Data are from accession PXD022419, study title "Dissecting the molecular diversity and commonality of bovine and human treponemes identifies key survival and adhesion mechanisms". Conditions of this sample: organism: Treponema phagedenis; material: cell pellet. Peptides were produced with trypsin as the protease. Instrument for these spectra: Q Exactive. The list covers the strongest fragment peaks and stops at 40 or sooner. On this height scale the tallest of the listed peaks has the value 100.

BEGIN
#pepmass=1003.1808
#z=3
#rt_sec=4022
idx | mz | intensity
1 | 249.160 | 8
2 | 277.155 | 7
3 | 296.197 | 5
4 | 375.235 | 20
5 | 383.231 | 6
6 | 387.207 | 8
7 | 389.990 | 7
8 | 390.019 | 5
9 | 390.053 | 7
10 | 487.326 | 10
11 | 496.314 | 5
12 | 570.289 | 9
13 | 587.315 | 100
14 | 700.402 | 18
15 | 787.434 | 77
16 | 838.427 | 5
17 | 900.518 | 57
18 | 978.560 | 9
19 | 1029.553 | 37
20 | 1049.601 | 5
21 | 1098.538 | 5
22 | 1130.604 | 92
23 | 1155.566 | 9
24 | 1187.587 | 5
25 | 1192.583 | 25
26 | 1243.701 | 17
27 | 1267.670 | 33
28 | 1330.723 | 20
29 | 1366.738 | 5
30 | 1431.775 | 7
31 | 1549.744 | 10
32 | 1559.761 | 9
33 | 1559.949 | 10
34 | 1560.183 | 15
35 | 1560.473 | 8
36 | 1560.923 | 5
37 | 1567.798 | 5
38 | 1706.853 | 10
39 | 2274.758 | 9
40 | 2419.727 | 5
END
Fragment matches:
y3: 375.235
internal PITA: 383.231
internal PITAI: 496.314
y5-NH3: 570.289
y5: 587.315
y6: 700.402
y7: 787.434
y8: 900.518
y9: 1029.553
y10: 1130.604
y11: 1243.701
y12: 1330.723
y13: 1431.775
Peptide call: TKPITAIAGNGFMNC[Carbamidomethyl]TSLTEISIPDSIR - 90%
Modified residues: carbamidomethylation on C15; Elemental formula: C129H215N35O43S2; Mass error: +1.7 ppm; Intensity explained: 65%; Bond coverage: 10 of 27; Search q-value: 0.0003; Observed mass: 3006.521 Da; Residues the ladder does not order: T1-C15, P24-D25, S26-R28
Looks chimeric with: IYYSNVSMAYTNIGIGLK, charge 2, m/z 1004.01; its peaks: b2 277.155, y5 487.326, y9 978.560, y10 1049.601, y12 1267.670, y13 1366.738